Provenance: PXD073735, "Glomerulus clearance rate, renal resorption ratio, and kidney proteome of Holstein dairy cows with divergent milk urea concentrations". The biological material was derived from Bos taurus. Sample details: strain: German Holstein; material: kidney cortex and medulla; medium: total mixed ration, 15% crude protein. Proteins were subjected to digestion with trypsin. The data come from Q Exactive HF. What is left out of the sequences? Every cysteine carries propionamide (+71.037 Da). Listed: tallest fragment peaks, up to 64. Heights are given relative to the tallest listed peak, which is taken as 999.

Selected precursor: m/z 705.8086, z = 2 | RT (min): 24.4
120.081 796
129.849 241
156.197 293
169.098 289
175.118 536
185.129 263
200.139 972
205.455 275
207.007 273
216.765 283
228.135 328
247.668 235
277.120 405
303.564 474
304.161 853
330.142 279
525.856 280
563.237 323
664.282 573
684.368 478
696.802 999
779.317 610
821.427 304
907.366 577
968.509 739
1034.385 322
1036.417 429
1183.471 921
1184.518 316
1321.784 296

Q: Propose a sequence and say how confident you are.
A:
1) QVFEQDTSGDER (0.99)

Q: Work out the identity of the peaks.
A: 175.118 is y1+ +R, 304.161 is y2+ +E, 563.237 is y5+ +SGD, 664.282 is y6+ +T, 779.317 is y7+ +D, 907.366 is y8+ +Q, 1036.417 is y9+ +E, 1183.471 is y10+ +F, 228.135 is b2+ +QV, 200.139 is a2+, 696.802 is p-H2O++, 277.120 is internal FE, 120.081 is imm F

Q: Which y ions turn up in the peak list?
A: y1, y2, y5, y6, y7, y8, y9 and y10.

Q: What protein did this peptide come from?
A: Dedicator of cytokinesis 6 (DOCK6, A0AAA9TL16), residues 152 to 163.